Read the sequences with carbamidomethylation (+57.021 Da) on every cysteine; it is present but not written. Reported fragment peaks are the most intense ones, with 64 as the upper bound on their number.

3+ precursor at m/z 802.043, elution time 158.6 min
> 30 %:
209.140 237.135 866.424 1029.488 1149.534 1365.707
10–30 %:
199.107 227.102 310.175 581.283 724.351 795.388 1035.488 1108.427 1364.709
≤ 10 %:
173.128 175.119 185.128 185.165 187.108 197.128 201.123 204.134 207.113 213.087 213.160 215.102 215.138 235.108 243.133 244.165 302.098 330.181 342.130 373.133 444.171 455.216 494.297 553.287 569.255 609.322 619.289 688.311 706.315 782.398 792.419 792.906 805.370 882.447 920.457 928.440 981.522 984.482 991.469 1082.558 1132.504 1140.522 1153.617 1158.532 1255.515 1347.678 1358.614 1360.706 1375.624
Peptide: GTWVHPEIDNPEYAADDAIYK
Estimated confidence: high
Also possible: nothing close
PTMs: none | Bond coverage: 12 of 20 | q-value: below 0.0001 | Protein match: Calreticulin (calr3a, Q6PE26) | Position in protein: 287-307 | Species: Danio rerio | Neutral mass: 2403.107 Da
Ion assignments:
internal ADD: 302.098
y2: 310.175
internal AADD: 373.133
internal PEID: 455.216
y4: 494.297
a5: 553.287
internal PEIDN: 569.255
b5: 581.283
y5: 609.322
y11-H2O++: 619.289
b12++: 688.311
y6: 724.351
y7: 795.388
b14++: 805.370
y8: 866.424
b8: 920.457
y9: 1029.488
b9: 1035.488
b10-NH3: 1132.504
y10-H2O: 1140.522
b10: 1149.534
y10: 1158.532
b12-NH3: 1358.614
b12: 1375.624

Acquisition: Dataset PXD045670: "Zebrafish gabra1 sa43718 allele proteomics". The sample was taken from Danio rerio. Sample details: material: whole brain homogenate. Enzymatic digestion was performed using trypsin. Instrument of acquisition: Q Exactive.